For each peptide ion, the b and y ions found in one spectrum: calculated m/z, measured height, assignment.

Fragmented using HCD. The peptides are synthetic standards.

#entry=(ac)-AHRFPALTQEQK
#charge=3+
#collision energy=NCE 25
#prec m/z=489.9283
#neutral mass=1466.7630
质荷比          相对强度         归属
======================================
147.113      240          y1
204.111      70           b3²⁺
251.114      70           b2
275.171      220          y2
277.645      350          b4²⁺
317.164      120          y5²⁺
326.172      220          b5²⁺
361.690      1000         b6²⁺
373.706      70           y6²⁺
407.215      150          b3
418.232      460          b7²⁺
457.751      210          y8²⁺
468.756      190          b8²⁺
532.273      190          y4
532.785      220          b9²⁺
554.283      350          b4
597.307      320          b10²⁺
609.336      290          y10²⁺
633.320      820          y5
661.336      80           b11²⁺
677.865      270          y11²⁺
722.373      400          b6
746.404      410          y6
817.441      130          y7
835.457      180          b7
914.494      110          y8
$$$$

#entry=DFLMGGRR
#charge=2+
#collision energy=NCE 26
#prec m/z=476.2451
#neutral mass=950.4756
质荷比          相对强度         归属
======================================
175.119      130          y1
263.103      240          b2
288.655      40           y5²⁺
345.197      140          y6²⁺
376.187      100          b3
418.732      1000         y7²⁺
445.263      100          y4
576.303      140          y5
689.388      50           y6
777.371      70           b7
$$$$

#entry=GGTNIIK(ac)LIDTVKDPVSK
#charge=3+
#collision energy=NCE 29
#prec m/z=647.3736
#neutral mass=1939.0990
质荷比          相对强度         归属
======================================
115.050      10           b2
147.113      40           y1
216.098      120          b3
234.145      120          y2
330.141      70           b4
430.266      340          y4
437.256      40           y8²⁺
443.225      100          b5
494.769      50           y9²⁺
545.293      50           y5
551.311      100          y10²⁺
556.309      20           b6
607.853      180          y11²⁺
673.388      60           y6
692.906      540          y12²⁺
726.414      10           b7
749.448      1000         y13²⁺
772.456      30           y7
805.990      220          y14²⁺
863.011      160          y15²⁺
873.504      50           y8
913.535      10           y16²⁺
988.531      140          y9
1101.615     90           y10
1214.699     110          y11
$$$$

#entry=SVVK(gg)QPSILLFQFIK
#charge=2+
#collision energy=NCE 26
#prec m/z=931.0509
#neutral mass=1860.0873
质荷比          相对强度         归属
======================================
147.113      20           y1
187.108      60           b2
260.197      20           y2
286.176      60           b3
407.265      40           y3
528.314      200          b4
535.324      70           y4
656.373      310          b5
682.392      40           y5
788.466      220          y12²⁺
838.001      300          y13²⁺
908.560      90           y7
953.541      40           b8
1021.644     20           y8
1066.625     20           b9
1108.677     30           y9
1179.710     30           b10
1205.729     1000         y10
1333.788     320          y11
1575.926     40           y12
$$$$

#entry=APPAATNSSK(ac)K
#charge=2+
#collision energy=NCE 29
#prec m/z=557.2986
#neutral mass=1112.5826
质荷比          相对强度         归属
======================================
147.113      20           y1
169.097      360          b2
266.150      40           b3
317.218      10           y2
337.187      30           b4
408.224      40           b5
473.254      220          y9²⁺
491.282      20           y4
521.780      780          y10²⁺
605.325      20           y5
706.373      70           y6
777.410      100          y7
848.447      90           y8
945.500      1000         y9
$$$$

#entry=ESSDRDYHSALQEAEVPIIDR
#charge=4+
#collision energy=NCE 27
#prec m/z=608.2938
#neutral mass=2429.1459
质荷比          相对强度         归属
======================================
175.119      50           y1
307.187      540          y5²⁺
356.721      40           y6²⁺
403.230      120          y3
463.872      20           b12³⁺
506.887      30           b13³⁺
516.314      90           y4
521.282      30           y9²⁺
530.566      10           b14³⁺
574.734      30           b10²⁺
575.242      20           b5
613.367      1000         y5
631.276      70           b11²⁺
690.269      20           b6
695.305      190          b12²⁺
712.435      60           y6
759.826      420          b13²⁺
795.345      310          b14²⁺
841.478      70           y7
859.866      900          b15²⁺
909.400      110          b16²⁺
990.391      20           b8
1148.460     20           b10
1261.544     20           b11
$$$$

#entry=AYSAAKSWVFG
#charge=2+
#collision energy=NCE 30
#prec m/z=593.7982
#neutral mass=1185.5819
质荷比          相对强度         归属
======================================
223.108      1000         y2
235.108      290          b2
322.140      100          b3
322.176      20           y3
393.177      40           b4
464.214      70           b5
592.309      50           b6
679.341      60           b7
723.382      60           y6
794.420      100          y7
865.420      180          b8
952.489      230          y9
964.489      280          b9
$$$$